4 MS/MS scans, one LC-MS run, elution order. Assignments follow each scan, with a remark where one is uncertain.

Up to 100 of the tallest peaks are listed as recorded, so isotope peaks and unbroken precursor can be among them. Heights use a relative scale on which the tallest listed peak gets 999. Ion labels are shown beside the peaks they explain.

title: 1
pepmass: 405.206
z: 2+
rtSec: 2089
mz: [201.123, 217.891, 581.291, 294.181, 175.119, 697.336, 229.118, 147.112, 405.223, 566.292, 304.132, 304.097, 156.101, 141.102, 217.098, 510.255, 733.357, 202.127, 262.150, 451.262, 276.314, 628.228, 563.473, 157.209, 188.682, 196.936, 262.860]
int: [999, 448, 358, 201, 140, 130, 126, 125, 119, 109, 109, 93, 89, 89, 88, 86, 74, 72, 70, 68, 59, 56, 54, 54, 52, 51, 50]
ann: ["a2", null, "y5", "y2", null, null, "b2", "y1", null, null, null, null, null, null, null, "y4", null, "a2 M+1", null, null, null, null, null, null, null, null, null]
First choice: DIASEFK
Confidence in the match: 0.70

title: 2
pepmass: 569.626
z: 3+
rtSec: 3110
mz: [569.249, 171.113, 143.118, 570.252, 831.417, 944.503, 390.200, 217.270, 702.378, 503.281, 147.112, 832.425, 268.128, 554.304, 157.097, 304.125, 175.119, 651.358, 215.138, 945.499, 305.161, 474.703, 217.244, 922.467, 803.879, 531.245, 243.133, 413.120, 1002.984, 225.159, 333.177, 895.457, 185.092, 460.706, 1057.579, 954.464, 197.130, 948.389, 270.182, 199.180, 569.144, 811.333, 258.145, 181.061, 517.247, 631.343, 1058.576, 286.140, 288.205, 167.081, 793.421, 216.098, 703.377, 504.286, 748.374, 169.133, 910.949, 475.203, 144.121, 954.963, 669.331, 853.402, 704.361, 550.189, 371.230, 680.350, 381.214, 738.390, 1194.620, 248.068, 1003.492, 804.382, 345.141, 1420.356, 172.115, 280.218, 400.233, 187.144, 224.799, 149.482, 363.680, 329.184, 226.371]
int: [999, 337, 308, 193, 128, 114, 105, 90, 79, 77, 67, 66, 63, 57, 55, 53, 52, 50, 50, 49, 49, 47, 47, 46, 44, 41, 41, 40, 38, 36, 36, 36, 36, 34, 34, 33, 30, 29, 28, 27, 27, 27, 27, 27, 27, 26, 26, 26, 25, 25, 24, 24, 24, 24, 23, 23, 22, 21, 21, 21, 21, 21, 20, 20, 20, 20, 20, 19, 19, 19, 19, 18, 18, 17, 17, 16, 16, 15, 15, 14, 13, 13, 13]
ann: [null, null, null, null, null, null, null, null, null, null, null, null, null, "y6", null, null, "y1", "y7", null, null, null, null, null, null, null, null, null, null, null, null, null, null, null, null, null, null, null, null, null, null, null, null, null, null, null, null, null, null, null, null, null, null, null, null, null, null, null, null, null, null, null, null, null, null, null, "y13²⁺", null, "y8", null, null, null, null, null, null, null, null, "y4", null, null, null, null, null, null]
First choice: LPHYFPVDSPGPAGPR
Confidence in the match: 0.90
Mods: none
Protein: Mono-ADP ribosylhydrolase 1 (MACROD1, A0A3Q1M2P0)
Position in protein: 318-333
Taxon: Bos taurus

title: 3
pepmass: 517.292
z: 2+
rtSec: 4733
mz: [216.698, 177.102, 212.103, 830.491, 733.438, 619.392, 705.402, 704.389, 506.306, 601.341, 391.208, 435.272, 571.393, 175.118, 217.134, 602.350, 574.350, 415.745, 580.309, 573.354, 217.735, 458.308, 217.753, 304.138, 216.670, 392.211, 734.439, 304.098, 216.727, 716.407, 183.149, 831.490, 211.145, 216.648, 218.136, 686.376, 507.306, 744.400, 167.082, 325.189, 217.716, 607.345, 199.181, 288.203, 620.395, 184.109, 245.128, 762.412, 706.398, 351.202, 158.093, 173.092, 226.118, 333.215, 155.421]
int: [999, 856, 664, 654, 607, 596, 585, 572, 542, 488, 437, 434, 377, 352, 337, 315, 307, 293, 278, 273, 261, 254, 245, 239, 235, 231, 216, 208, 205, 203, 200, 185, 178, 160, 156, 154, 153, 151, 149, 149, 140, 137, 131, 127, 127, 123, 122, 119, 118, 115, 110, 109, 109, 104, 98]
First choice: no peptide assigned

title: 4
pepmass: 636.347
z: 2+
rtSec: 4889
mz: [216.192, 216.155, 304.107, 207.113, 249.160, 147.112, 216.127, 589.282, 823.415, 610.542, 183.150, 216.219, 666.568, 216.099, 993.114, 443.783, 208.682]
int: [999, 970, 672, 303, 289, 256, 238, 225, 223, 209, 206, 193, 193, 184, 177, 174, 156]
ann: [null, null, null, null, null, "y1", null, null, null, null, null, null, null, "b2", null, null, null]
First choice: TNHLKAKAC(cam)TK
Confidence in the match: 0.35

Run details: Sampled organism(s): Bos taurus. The study asks how an enhanced plane of nutrition in early life affects the anterior pituitary proteome of heifer calves. Calves were fed a high or moderate plane of nutrition from 3 to 21 weeks of age. Anterior pituitary tissue was then harvested for label-free proteomics. Conditions of this sample: material: anterior pituitary; time: 21 weeks of age. enzyme=trypsin. The instrument in this experiment was Q Exactive HF; ions were fragmented by HCD.